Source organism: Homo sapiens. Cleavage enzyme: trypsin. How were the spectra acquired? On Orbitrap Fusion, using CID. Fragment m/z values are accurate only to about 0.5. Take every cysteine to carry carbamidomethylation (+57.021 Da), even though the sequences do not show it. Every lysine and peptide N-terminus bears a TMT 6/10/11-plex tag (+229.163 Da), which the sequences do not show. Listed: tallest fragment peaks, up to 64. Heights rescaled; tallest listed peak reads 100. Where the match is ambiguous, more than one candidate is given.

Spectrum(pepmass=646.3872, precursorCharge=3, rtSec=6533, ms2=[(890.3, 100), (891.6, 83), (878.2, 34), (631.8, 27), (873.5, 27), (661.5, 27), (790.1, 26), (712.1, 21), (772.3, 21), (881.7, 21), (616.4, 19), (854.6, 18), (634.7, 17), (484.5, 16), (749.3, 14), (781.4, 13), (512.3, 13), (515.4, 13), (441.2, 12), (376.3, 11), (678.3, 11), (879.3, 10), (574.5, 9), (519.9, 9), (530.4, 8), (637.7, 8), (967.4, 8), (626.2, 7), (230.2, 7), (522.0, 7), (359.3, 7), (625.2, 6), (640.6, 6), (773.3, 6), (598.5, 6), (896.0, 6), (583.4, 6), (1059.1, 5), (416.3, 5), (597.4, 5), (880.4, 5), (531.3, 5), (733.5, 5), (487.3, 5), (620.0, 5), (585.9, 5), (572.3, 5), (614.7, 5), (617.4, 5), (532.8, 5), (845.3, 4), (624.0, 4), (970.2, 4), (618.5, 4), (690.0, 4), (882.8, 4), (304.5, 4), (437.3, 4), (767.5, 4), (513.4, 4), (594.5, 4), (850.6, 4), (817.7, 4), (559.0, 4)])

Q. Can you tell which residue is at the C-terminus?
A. It is lysine (K).

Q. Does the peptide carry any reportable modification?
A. No, none.

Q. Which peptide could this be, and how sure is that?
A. EGVTPWASFKK
Certainty: confident
Runners-up: n/a

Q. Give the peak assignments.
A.
m/z 376.3: y1
m/z 733.5: y2
m/z 484.5: y4(2+)
m/z 519.9: y5(2+)
m/z 661.5: y7(2+)
m/z 712.1: y8(2+)
m/z 790.1: y10(2+)
m/z 416.3: b2
m/z 515.4: b3
m/z 616.4: b4
m/z 487.3: a3
m/z 617.4: b4 iso1